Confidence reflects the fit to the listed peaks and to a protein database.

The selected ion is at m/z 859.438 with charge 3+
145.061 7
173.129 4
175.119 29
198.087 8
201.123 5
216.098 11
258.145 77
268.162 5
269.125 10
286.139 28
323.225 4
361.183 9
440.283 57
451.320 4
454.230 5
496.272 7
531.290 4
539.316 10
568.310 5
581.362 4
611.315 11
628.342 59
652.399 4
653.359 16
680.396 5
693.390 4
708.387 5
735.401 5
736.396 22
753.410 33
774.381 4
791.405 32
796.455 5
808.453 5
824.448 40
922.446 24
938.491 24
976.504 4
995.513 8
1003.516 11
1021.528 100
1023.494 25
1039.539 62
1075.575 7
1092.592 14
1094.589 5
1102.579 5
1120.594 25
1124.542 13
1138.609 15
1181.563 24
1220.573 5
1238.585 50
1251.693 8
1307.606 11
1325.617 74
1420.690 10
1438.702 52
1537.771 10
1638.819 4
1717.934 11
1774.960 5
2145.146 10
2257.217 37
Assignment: (+304.21)-D(+57.02)LYANTVLSGGTTMYPGIADR [0.70]; else other [0.30]
Measured neutral mass: 2575.292 Da
Peak labels:
145.061 7 internal-SG
173.129 4 internal-TV-CO
175.119 29 y1
198.087 8 internal-NT-H2O
201.123 5 internal-TV
216.098 11 internal-NT
258.145 77 internal-LSG
268.162 5 none
269.125 10 none
286.139 28 none
323.225 4 none
361.183 9 y3
440.283 57 none
451.320 4 none
454.230 5 internal-PGIAD
496.272 7 none
531.290 4 y5
539.316 10 none
568.310 5 none
581.362 4 none
611.315 11 y6-NH3
628.342 59 y6
652.399 4 none
653.359 16 none
680.396 5 none
693.390 4 none
708.387 5 none
735.401 5 b3-H2O
736.396 22 none
753.410 33 b3
774.381 4 y7-NH3
791.405 32 y7
796.455 5 a4
808.453 5 none
824.448 40 b4
922.446 24 y8
938.491 24 b5
976.504 4 none
995.513 8 none
1003.516 11 none
1021.528 100 b6-H2O
1023.494 25 y9
1039.539 62 b6
1075.575 7 none
1092.592 14 none
1094.589 5 none
1102.579 5 none
1120.594 25 b7-H2O
1124.542 13 y10
1138.609 15 b7
1181.563 24 y11
1220.573 5 y12-H2O
1238.585 50 y12
1251.693 8 b8
1307.606 11 y13-H2O
1325.617 74 y13
1420.690 10 y14-H2O
1438.702 52 y14
1537.771 10 y15
1638.819 4 y16
1717.934 11 none
1774.960 5 none
2145.146 10 none
2257.217 37 none

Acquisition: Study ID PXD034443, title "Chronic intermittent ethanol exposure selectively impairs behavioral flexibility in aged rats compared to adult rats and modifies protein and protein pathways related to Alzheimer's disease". The biological source of the sample is Rattus norvegicus. Sample details: material: hippocampus; time: young adult (8 weeks old at start); tmt mix: ethanol gavage and water gavage rats; fraction: 4. For digestion, trypsin was used. Data acquired on Q Exactive HF.